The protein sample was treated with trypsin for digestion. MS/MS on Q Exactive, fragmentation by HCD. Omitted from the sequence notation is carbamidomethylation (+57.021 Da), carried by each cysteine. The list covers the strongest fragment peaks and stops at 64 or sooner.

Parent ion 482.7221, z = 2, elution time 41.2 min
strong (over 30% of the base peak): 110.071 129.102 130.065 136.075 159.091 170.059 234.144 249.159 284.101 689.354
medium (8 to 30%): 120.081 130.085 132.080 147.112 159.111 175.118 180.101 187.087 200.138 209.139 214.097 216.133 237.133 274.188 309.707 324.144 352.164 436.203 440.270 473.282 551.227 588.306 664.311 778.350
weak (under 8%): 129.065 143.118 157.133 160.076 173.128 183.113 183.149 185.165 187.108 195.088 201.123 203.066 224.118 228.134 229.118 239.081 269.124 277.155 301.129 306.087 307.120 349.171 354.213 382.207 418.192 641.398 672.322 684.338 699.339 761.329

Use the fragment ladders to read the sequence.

Precursor m/z 482.7221, charge 2+, neutral mass 963.430 Da.

With water plus a proton (19.018) as the starting point, the y ladder from the C-terminus reads:
y1 147.112: +128.094 = K
y2 234.144: +87.032 = S
y3 349.171: +115.027 = D
y4 436.203: +87.032 = S
y5 551.227: +115.024 = D
y6 664.311: +113.084 = L/I
y7 778.350: +114.039 = N
Step from the last y ion to MH+: 186.09 = W

Calculated mass 963.430 Da; matched peptide WNLDSDSK. Caveat: nothing in these steps tells L from I.

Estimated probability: 99%
Fragment annotation:
ion	m/z
y1	147.112
y2	234.144
y3	349.171
y4	436.203
y5	551.227
y6	664.311
y7	778.350
b2	301.129
y1-H2O	129.102
y1-NH3	130.085
y2-H2O	216.133
y4-H2O	418.192
y6-NH3^2	324.144
y7-NH3	761.329
b2-NH3	284.101
Imm-W	159.091